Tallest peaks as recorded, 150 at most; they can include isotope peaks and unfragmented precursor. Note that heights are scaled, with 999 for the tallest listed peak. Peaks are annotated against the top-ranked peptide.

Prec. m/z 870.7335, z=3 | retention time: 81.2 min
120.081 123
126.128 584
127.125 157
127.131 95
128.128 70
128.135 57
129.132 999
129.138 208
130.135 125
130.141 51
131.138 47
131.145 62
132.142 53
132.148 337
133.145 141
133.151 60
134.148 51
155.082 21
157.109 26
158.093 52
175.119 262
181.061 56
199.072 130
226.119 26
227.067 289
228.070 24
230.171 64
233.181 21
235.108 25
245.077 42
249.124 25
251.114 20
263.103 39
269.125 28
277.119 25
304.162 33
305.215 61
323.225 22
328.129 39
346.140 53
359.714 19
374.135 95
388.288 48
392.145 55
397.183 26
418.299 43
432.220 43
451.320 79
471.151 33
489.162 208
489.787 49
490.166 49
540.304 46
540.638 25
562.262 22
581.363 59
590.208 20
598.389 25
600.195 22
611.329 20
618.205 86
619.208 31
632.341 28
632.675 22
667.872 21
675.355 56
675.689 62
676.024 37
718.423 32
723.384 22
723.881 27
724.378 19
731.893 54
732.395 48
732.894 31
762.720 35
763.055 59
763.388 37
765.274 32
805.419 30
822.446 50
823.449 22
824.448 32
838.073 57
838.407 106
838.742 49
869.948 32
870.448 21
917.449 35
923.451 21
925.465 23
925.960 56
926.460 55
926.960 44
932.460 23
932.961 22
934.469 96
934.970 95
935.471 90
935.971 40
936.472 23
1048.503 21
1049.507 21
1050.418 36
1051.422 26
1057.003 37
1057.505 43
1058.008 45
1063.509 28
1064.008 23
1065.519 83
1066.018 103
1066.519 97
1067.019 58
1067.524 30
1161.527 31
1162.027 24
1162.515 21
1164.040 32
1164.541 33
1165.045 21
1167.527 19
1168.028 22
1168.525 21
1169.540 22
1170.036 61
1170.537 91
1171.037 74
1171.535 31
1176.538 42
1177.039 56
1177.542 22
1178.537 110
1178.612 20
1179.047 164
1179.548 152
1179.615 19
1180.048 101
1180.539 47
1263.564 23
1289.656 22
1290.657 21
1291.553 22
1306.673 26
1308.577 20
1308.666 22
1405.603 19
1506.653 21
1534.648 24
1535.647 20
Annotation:
y1	175.119
y2	304.162
y3	432.220
y5^2	489.787
y7^2	611.329
y8^2	667.872
y15^3	762.720
y1-H2O	157.109
y1-NH3	158.093
y9-NH3^2	723.384
b2-H3PO4	227.067
b3-H3PO4	374.135
b4-H3PO4	489.162
b5-H3PO4	618.205
b6-H3PO4	765.274
b8-H3PO4	1050.418
b10-H3PO4	1291.553
b11-H3PO4	1405.603
b12-H3PO4	1534.648
b16-H3PO4^2	1169.540
p-H3PO4^3	838.073
int. FDE	392.145
int. EFER	562.262
immonium F	120.081
cleaved tag	305.215
tag reporter	126.128
tag reporter	127.125
tag reporter	127.131
tag reporter	128.128
tag reporter	128.135
tag reporter	129.132
tag reporter	129.138
tag reporter	130.135
tag reporter	130.141
tag reporter	131.138
tag reporter	131.145
tag reporter	132.142
tag reporter	132.148
tag reporter	133.145
tag reporter	133.151
tag reporter	134.148
b2-H3PO4 isotope	228.070
b4-H3PO4 isotope	490.166
b5-H3PO4 isotope	619.208
y9-NH3^2 isotope	723.881
y9-NH3^2 2nd isotope	724.378
y15^3 isotope	763.055
y15^3 2nd isotope	763.388
p-H3PO4^3 isotope	838.407
p-H3PO4^3 2nd isotope	838.742
b8-H3PO4 isotope	1051.422
b12-H3PO4 isotope	1535.647
Best candidate: (+42.01)-S(+79.97)DFDEFERQLNENK(+304.21)QER
P(correct): 99%
Precursor mass error: +2.6 ppm; Bond coverage: 7 of 16; Protein's organism: Mus musculus; Precursor neutral mass: 2609.179 Da; Order not shown by the fragments: S1-D2, F3-Q9, N11-E12, N13-K14

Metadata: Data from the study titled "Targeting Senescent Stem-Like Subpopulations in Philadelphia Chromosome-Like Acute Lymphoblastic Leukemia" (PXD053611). Biological source: Mus musculus. The sample was digested using trypsin. The measurements used Q Exactive HF as the mass spectrometer and HCD for fragmentation.